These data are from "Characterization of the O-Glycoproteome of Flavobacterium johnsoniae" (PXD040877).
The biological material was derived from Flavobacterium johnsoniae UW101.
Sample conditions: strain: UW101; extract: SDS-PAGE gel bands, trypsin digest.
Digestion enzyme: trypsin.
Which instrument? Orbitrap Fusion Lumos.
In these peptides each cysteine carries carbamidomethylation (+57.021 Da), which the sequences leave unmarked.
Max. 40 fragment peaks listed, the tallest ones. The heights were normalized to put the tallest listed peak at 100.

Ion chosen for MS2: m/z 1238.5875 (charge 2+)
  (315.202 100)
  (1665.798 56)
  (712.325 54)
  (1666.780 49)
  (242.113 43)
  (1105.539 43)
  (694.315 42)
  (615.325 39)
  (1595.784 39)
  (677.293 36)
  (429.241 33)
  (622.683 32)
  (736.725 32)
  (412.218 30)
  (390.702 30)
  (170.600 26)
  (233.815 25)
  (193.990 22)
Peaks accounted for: y3 +PAK at 315.202 | y4 +N at 429.241 | y5 +W at 615.325 | y9 at 1105.539 | y15 at 1665.798 | b3 +(ac)-AAG at 242.113 | b5 +LG at 412.218 | b8 +DQG at 712.325 | b8-H2O at 694.315
Candidate: (ac)-AAGLGDQGVATSSDVFSQQWNPAK
Estimated probability: 0.40
Lower-ranked matches: n/a